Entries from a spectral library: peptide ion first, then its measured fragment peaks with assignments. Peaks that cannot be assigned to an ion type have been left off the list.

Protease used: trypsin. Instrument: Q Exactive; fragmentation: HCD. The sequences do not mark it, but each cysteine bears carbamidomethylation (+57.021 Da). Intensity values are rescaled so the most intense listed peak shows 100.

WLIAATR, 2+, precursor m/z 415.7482
74.061	2	Imm-T
86.097	100	Imm-L/I
157.134	6	internal IA-CO
158.092	4	y1-NH3
159.092	23	Imm-W
173.093	1	internal AT
175.119	21	y1
185.129	6	internal IA
272.175	38	a2
276.167	2	y2
300.172	9	b2
330.174	2	y3-NH3
347.202	3	y3
418.240	18	y4
531.324	29	y5
644.405	3	y6
Match probability: 99%

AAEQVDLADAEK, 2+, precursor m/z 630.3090
101.071	32	Imm-Q
102.055	54	Imm-E
115.087	74	a2
129.102	77	y1-H2O
130.086	39	y1-NH3
143.081	100	b2
147.112	61	y1
258.108	41	internal ADA
272.123	25	b3
347.192	21	y3
371.191	22	internal LADA
462.220	33	y4
533.255	39	y5
646.342	35	y6
761.366	95	y7
860.433	66	y8
Match probability: 99%